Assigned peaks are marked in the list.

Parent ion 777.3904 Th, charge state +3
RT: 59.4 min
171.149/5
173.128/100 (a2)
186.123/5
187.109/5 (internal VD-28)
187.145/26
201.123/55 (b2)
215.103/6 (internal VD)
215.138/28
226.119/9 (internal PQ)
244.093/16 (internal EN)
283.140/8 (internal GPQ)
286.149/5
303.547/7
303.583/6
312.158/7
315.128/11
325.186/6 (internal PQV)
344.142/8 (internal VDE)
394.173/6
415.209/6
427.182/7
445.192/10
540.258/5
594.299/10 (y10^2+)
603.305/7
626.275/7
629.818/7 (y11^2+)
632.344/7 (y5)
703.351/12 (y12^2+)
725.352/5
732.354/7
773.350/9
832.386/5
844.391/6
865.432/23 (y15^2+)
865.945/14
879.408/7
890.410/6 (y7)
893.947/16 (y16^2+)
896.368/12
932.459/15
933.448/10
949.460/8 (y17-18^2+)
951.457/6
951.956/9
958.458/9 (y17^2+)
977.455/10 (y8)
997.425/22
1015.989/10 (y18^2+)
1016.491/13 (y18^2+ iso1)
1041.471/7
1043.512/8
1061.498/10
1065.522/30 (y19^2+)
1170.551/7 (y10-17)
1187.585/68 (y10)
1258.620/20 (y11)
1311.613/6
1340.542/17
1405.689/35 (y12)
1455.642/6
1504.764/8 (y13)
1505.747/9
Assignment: TVVDEGPQVFAPLSEENENKK [99%]
Monoisotopic mass: 2329.1438 Da
Mass error: +2.4 ppm
Matched intensity: 60%
Bond coverage: 12 of 20
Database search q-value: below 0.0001
Source protein: Centromere/kinetochore protein zw10 homolog (ZW10, A0AAF6DLP6)
Residues: 694-714
Protein's organism: Bos taurus
Residues the ladder does not order: T1-V2, P7-Q8, P12-L13, N17-K21

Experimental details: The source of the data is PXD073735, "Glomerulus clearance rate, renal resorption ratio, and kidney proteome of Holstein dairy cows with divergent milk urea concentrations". Sample organism: Bos taurus. Conditions of this sample: strain: German Holstein; material: kidney cortex and medulla; medium: total mixed ration, 15% crude protein. Digest: trypsin. Acquisition was done on Q Exactive HF.